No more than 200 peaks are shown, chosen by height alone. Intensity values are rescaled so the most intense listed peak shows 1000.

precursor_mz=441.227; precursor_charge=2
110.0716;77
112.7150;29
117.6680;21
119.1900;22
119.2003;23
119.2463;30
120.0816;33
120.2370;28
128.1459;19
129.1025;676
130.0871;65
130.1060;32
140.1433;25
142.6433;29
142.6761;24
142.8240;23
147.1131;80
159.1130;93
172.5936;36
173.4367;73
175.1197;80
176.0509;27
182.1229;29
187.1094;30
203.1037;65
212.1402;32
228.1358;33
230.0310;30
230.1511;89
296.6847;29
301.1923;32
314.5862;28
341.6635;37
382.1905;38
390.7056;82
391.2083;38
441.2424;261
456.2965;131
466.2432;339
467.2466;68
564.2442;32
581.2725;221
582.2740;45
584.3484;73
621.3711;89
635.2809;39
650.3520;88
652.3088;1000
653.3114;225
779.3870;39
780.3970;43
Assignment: TKADGSFR
Est. probability: 0.99
Also possible: none
Modifications: none
Chemical formula: C37H60N12O13
Theoretical neutral mass: 880.4403 Da
Cleavages seen: 5 of 7
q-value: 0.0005
Explained peaks:
- 175.1197: y1
- 466.2432: y4
- 581.2725: y5
- 652.3088: y6
- 780.3970: y7
- 390.7056: y7^2+
- 230.1511: b2
- 301.1923: b3
- 391.2083: y3-H2O
- 564.2442: y5-NH3
- 635.2809: y6-NH3
- 382.1905: y7-NH3^2+
- 212.1402: b2-H2O
- 120.0816: immonium F
- 467.2466: y4 M+1
- 582.2740: y5 M+1
- 653.3114: y6 M+1

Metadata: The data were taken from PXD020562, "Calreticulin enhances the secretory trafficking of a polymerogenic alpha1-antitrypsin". Biological source: Homo sapiens. Recorded for this sample: strain: Huh7.5; material: hepatoma cells; treatment: transfected with eYFP-ATZ; extract: GFP-Trap pull-down of eYFP-ATZ. Digestion protease: trypsin. Fragmentation was carried out by HCD.